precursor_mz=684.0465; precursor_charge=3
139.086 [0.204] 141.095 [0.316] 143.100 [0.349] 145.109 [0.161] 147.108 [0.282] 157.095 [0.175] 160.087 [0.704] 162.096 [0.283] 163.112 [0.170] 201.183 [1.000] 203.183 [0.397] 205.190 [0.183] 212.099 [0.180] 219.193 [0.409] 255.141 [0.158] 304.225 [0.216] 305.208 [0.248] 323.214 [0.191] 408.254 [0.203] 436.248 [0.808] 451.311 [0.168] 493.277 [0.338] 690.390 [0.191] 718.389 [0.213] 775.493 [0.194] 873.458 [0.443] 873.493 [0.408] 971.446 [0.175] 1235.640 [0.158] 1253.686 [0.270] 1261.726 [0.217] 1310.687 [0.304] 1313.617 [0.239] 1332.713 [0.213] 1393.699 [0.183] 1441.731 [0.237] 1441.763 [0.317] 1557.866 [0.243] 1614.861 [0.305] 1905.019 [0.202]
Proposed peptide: [iTRAQ8plex]-MGPGAASGGERPNLK[iTRAQ8plex]
Posterior probability: 0.90
Formula: C73[13C]14H148N26[15N]2O26S | Error: -3.6 ppm | Matched intensity: 25% | Bonds covered: 6 of 14 | Source protein: Ras-related protein Rab-1B (Rab1b, Q9D1G1) | Location: 173-187 | Species: Mus musculus | Measured neutral mass: 2049.118 Da
Fragment assignments:
139.086 [0.204] [none] 141.095 [0.316] [none] 143.100 [0.349] [none] 145.109 [0.161] [none] 147.108 [0.282] [none] 157.095 [0.175] [none] 160.087 [0.704] [none] 162.096 [0.283] [none] 163.112 [0.170] [none] 201.183 [1.000] [none] 203.183 [0.397] [none] 205.190 [0.183] [none] 212.099 [0.180] [none] 219.193 [0.409] [none] 255.141 [0.158] [none] 304.225 [0.216] [none] 305.208 [0.248] [none] 323.214 [0.191] [none] 408.254 [0.203] [a(1)] 436.248 [0.808] [b(1)] 451.311 [0.168] [y(1)] 493.277 [0.338] [b(2)] 690.390 [0.191] [a(5)] 718.389 [0.213] [b(5)] 775.493 [0.194] [y(4)] 873.458 [0.443] [none] 873.493 [0.408] [none] 971.446 [0.175] [none] 1235.640 [0.158] [none] 1253.686 [0.270] [none] 1261.726 [0.217] [y(9)] 1310.687 [0.304] [none] 1313.617 [0.239] [none] 1332.713 [0.213] [none] 1393.699 [0.183] [none] 1441.731 [0.237] [none] 1441.763 [0.317] [none] 1557.866 [0.243] [y(13)] 1614.861 [0.305] [y(14)] 1905.019 [0.202] [none]

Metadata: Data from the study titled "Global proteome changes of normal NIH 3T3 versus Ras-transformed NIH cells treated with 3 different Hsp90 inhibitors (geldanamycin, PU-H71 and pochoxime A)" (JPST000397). Sample origin: Mus musculus. Cell pellets after 24 h inhibitor or DMSO treatment; tryptic digestion, iTRAQ 8-plex labelling, peptide fractionation, LC-MS/MS on TripleTOF 5600, quantification with ProteinPilot. Experimental condition: material: cultured fibroblast cells; time: 24 h treatment; medium: DMEM with 10% fetal bovine serum; mixed in run: normal NIH-3T3 and Ras-transformed NIH-3T3 cells treated with vehicle (DMSO), geldanamycin, PU-H71 or pochoxime A. The sample was digested using trypsin. Acquisition instrument: TripleTOF 5600.